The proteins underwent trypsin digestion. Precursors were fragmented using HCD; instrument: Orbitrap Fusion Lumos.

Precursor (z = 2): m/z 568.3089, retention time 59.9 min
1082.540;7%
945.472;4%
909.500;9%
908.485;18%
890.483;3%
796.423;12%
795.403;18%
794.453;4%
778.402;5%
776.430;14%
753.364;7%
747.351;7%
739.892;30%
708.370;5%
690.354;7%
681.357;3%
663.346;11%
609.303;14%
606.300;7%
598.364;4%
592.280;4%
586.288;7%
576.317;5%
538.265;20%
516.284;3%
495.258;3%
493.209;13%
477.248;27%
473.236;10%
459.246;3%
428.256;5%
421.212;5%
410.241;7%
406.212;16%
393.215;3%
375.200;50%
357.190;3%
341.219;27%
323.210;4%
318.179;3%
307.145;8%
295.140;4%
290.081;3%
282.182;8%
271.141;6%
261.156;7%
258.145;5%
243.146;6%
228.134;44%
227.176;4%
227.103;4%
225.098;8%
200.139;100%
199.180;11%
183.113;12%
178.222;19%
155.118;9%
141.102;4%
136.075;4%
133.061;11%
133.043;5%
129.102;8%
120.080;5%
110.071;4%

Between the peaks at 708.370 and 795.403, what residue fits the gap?
The gap amounts to 87.033; the matching residue is serine (S) at residue mass 87.032.

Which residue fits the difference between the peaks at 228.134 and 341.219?
The gap comes to 113.085. The residue that fits is leucine or isoleucine (L/I), residue mass 113.084.

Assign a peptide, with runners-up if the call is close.
#1 NLLSVAYK(+114.04)N: 0.99

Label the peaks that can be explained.
y1 at 133.061, y2 at 375.200, y3 at 538.265, y4 at 609.303, y5 at 708.370, y6 at 795.403, y7 at 908.485, b2 at 228.134, b3 at 341.219, b4 at 428.256, b6 at 598.364, y2-18 at 357.190, y4-17 at 592.280, y7-18 at 890.483, b3-18 at 323.210, b4-18 at 410.241, a2 at 200.139, internal-LL-28 at 199.180, internal-LL at 227.176, internal-SVA at 258.145, internal-YK(+114.04) at 406.212, internal-SVAY at 421.212, internal-AYK(+114.04) at 477.248, internal-VAYK(+114.04) at 576.317, immonium Y at 136.075

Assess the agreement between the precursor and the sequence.
The error is -0.1 ppm relative to the theoretical m/z of 568.3089.